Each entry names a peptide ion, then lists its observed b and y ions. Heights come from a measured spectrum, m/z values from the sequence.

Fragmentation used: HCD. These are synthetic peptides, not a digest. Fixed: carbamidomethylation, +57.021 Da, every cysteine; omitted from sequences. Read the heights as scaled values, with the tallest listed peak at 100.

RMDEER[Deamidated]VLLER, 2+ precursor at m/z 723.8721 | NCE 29
[175.119 100] [y1]
[288.149 6] [b2]
[304.162 5] [y2]
[403.176 95] [b3]
[417.246 6] [y3]
[459.211 4] [b7++]
[530.330 6] [y4]
[532.218 22] [b4]
[629.398 21] [y5]
[661.261 24] [b5]
[786.483 14] [y6]
[818.346 4] [b6]
[915.526 15] [y7]
[917.415 18] [b7]
[1030.499 18] [b8]
[1044.568 38] [y8]
[1143.583 15] [b9]
[1159.595 10] [y9]
[1272.625 33] [b10]
[1290.636 10] [y10]

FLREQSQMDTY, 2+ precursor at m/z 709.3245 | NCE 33
[182.081 64] [y1]
[261.160 7] [b2]
[283.129 62] [y2]
[337.685 3] [b5++]
[381.201 8] [b6++]
[398.156 3] [y3]
[417.261 17] [b3]
[445.230 11] [b7++]
[510.750 3] [b8++]
[529.196 2] [y4]
[546.303 16] [b4]
[568.264 6] [b9++]
[618.788 6] [b10++]
[674.362 47] [b5]
[761.394 34] [b6]
[889.453 100] [b7]
[1020.493 45] [b8]
[1135.520 95] [b9]
[1157.489 8] [y9]
[1236.568 8] [b10]
[1270.573 1] [y10]

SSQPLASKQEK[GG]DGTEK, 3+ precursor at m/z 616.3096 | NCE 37
[147.113 84] [y1]
[175.071 31] [b2]
[276.155 29] [y2]
[303.130 16] [b3]
[434.225 100] [y4]
[549.251 54] [y5]
[588.796 34] [y9++]
[632.312 42] [y10++]
[667.831 90] [y11++]
[724.373 41] [y12++]
[772.899 97] [y13++]
[791.389 60] [y6]
[920.432 50] [y7]
[1048.491 62] [y8]
[1176.585 36] [y9]
[1263.618 38] [y10]
[1334.655 41] [y11]

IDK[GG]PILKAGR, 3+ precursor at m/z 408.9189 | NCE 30
[175.119 3] [y1]
[216.140 2] [y4++]
[229.118 4] [b2]
[232.140 4] [y2]
[272.682 2] [y5++]
[303.178 19] [y3]
[329.224 2] [y6++]
[377.750 34] [y7++]
[431.272 21] [y4]
[471.256 3] [b3]
[498.819 29] [y8++]
[544.357 23] [y5]
[556.333 27] [y9++]
[568.309 2] [b4]
[657.441 8] [y6]
[681.393 4] [b5]
[754.493 100] [y7]

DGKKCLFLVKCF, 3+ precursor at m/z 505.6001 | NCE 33
[166.086 39] [y1]
[173.056 8] [b2]
[277.144 4] [y4++]
[295.142 8] [b5++]
[301.151 4] [b3]
[326.117 100] [y2]
[333.686 8] [y5++]
[351.684 18] [b6++]
[407.220 3] [y6++]
[425.218 23] [b7++]
[429.246 7] [b4]
[454.212 58] [y3]
[481.760 9] [b8++]
[531.294 4] [b9++]
[553.280 34] [y4]
[589.276 6] [b5]
[595.342 3] [b10++]
[607.825 2] [y9++]
[666.364 25] [y5]
[675.357 3] [b11++]
[700.383 2] [y11++]
[702.360 10] [b6]
[813.433 8] [y6]
[849.429 7] [b7]
[962.513 3] [b8]

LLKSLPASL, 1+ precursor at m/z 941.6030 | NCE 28
[219.134 4] [y2]
[227.175 5] [b2]
[290.171 1] [y3]
[355.270 12] [b3]
[387.224 67] [y4]
[442.302 33] [b4]
[500.308 19] [y5]
[555.386 100] [b5]
[587.340 4] [y6]
[652.439 5] [b6]
[715.435 24] [y7]
[723.476 11] [b7]
[810.508 14] [b8]
[828.519 6] [y8]

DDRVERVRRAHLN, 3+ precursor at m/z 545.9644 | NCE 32
[511.310 100] [y8++]